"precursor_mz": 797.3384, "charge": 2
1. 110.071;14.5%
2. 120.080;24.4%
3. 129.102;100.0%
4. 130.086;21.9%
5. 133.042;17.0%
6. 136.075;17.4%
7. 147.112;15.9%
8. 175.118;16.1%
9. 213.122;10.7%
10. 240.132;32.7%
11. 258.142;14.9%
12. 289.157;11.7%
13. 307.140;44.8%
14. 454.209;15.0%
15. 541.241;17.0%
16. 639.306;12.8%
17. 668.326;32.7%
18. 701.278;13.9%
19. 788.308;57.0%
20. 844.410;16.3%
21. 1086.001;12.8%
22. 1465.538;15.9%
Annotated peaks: imm F at 120.080; y1-H2O at 129.102; y1-NH3 at 130.086; imm C(cam) at 133.042; y1 at 147.112; b2-H2O at 240.132; b2 at 258.142; y2 at 307.140; y3 at 454.209; y4 at 541.241; y5 at 701.278; y6 at 788.308; y12 at 1465.538
Candidate: KEEGSFQSC[Carbamidomethyl]SFC[Carbamidomethyl]K 99%
PTMs: carbamidomethylation on C9 and carbamidomethylation on C12 | Formula: C66H100N18O24S2 | Matched intensity: 73% | Organism: Rattus norvegicus | Measured neutral mass: 1592.662 Da | Residues whose order the peaks leave open: E3-Q7

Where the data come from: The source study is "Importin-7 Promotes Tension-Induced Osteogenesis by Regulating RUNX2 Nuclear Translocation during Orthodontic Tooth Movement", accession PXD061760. The sample analysed here came from Rattus norvegicus. Conditions of this sample: material: bone marrow mesenchymal stem cells (lysate); pull-down: anti-IPO7 antibody; extract: immunoprecipitate. Proteins were subjected to digestion with trypsin. The spectra were recorded on Q Exactive. Note that fragments of known charge are reported as if singly charged.